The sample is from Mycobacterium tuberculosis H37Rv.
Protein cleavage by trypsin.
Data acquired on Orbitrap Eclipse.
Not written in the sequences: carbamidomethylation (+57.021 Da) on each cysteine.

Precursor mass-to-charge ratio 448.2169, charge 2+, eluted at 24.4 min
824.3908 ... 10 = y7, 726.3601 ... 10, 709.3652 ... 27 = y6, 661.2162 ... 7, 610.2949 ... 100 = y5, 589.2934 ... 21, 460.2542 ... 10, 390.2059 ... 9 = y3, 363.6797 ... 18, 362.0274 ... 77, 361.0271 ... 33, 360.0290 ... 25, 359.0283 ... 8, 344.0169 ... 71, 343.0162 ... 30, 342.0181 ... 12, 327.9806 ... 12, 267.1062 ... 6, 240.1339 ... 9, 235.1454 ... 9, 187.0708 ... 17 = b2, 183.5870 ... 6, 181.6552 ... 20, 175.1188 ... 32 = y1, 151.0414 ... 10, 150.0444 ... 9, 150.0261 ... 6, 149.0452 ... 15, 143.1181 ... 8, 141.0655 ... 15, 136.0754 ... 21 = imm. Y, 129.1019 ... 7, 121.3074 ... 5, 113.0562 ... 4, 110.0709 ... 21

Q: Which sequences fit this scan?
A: ADVYGNTR (confidence 99%)